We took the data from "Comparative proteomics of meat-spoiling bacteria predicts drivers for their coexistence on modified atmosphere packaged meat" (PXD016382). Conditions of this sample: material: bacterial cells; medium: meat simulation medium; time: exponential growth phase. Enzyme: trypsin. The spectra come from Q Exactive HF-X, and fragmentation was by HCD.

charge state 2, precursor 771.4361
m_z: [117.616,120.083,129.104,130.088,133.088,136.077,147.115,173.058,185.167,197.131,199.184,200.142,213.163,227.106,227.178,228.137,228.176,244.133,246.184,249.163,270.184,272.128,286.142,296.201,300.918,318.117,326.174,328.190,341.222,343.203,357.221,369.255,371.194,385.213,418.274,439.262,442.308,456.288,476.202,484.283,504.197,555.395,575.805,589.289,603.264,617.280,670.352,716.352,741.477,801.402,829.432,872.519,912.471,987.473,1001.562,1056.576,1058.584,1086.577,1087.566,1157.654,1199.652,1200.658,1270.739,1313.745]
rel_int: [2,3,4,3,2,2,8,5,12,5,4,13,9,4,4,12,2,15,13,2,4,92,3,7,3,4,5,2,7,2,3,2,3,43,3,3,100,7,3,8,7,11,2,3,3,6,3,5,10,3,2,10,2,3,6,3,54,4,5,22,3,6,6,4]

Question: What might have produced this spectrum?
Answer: DGVLVGEMWIPVVK [high]

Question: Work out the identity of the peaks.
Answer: 147.115: y1, 246.184: y2, 442.308: y4, 555.395: y5, 741.477: y6, 872.519: y7, 1001.562: y8, 1058.584: y9, 1157.654: y10, 1270.739: y11, 173.058: b2, 272.128: b3, 385.213: b4, 484.283: b5, 670.352: b7, 987.473: b9, 129.104: y1-H2O, 130.088: y1-NH3, 228.176: y2-H2O, 244.133: a3, 357.221: a4, 456.288: a5, 185.167: int. VL-CO, 197.131: int. PV, 213.163: int. VL, 270.184: int. GVL, 286.142: int. VGE, 296.201: int. PVV, 318.117: int. GEM, 369.255: int. GVLV, 504.197: int. GEMW

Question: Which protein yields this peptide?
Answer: GyrI-like domain-containing protein (RAK27_00725, A0AAW9JRG8, Carnobacterium maltaromaticum), residues 145 to 158.